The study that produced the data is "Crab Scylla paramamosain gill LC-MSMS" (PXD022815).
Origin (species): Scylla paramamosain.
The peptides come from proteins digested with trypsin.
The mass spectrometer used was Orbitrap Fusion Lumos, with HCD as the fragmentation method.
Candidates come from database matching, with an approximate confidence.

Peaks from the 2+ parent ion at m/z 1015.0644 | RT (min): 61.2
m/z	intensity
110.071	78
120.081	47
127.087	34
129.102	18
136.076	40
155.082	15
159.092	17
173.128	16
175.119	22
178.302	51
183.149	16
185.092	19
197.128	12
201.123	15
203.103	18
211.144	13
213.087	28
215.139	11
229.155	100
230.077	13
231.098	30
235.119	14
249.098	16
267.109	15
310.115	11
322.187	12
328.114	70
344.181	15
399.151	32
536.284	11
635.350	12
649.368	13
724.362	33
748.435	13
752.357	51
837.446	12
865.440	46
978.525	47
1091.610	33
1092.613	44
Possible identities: {"TELVDGHILLPDDAVLVPL": "strong, 90%"}
Mods: none
Elemental formula: C93H153N21O29
Matched intensity: 60%
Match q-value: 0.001
Species: Scylla paramamosain
Measured neutral mass: 2028.114 Da
Interpreted peaks:
m/z 110.071: imm H
m/z 197.128: internal VP
m/z 203.103: a2
m/z 211.144: y2-H2O
m/z 213.087: b2-H2O
m/z 229.155: y2
m/z 231.098: b2
m/z 310.115: internal DGH
m/z 328.114: internal PDD
m/z 344.181: b3
m/z 399.151: internal PDDA
m/z 724.362: a7
m/z 752.357: b7
m/z 837.446: a8
m/z 865.440: b8
m/z 978.525: b9
m/z 1091.610: b10
m/z 1092.613: b10+i